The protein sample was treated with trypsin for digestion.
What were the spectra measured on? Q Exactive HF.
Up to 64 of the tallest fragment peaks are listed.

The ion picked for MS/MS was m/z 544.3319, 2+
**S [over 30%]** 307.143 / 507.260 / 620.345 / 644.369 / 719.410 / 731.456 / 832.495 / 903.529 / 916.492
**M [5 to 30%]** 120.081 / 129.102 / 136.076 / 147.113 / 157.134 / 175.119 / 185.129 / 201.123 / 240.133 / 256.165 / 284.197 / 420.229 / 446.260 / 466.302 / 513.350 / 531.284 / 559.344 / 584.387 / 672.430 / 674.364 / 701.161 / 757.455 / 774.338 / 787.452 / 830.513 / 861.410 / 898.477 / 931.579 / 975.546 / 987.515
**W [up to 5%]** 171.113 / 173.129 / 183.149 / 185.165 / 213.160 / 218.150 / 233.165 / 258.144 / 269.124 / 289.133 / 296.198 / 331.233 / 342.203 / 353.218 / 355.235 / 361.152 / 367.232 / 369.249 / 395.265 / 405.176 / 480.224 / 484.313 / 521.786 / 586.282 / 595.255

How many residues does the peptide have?
10 residues.

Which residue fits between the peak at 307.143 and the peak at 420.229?
The gap comes to 113.086. The residue that fits is leucine or isoleucine (L/I), residue mass 113.084.

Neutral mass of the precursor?
Subtract 1.00728 from the m/z and multiply the result by 2: 1086.649 Da.

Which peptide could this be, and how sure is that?
AIALVISLC[+57.0215]K (99%)

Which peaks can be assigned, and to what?
129.102 is y1-H2O, 147.113 is y1, 157.134 is a2, 173.129 is int. IS-CO, 185.129 is b2, 185.165 is int. LV-CO, 201.123 is int. IS, 213.160 is int. LV, 256.165 is b3, 284.197 is int. ALV, 289.133 is y2-H2O, 307.143 is y2, 361.152 is int. SLC[+57.0215], 369.249 is b4, 420.229 is y3, 507.260 is y4, 620.345 is y5, 719.410 is y6, 832.495 is y7, 903.529 is y8

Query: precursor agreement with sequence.
With a calculated m/z of 544.3308, the error comes to +2.0 ppm.

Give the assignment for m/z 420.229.
That peak, m/z 420.229, is y3: the last 3 residues (LCK), charge 1+.